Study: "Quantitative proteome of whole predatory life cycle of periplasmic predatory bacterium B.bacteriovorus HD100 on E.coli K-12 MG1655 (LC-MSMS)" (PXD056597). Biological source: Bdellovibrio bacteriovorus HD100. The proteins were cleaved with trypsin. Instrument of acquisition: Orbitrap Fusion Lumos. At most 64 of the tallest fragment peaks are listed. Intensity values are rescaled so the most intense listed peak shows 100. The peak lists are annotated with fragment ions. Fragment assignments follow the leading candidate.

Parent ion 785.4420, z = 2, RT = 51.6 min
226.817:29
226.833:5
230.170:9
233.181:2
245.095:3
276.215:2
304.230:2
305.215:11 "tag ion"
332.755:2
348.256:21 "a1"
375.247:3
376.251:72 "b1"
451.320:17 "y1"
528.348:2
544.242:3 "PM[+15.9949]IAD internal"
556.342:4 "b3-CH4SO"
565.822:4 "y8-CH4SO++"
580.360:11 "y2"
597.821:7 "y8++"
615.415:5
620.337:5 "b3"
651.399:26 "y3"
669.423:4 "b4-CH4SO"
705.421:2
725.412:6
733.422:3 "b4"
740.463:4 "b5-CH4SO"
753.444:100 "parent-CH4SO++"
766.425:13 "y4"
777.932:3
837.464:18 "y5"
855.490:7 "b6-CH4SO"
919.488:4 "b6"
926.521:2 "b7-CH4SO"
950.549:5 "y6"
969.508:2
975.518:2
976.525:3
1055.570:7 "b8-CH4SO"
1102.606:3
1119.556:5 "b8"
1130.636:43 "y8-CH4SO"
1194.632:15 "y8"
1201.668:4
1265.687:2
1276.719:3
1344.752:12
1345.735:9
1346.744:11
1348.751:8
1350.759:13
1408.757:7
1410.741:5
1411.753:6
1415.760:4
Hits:
* [+304.2071]-APM[+15.9949]IADAEK[+304.2071], 99%
Formula: C56[13C]14H118N12[15N]4O21S
Explained intensity: 71%
Bond coverage: 7 of 8
From protein: DNA-directed RNA polymerase subunit beta' (rpoC, Q6MJ10)
Position in protein: 638-646
Protein's organism: Bdellovibrio bacteriovorus
Measured neutral mass: 1568.869 Da
Residues whose order the peaks leave open: P2-M3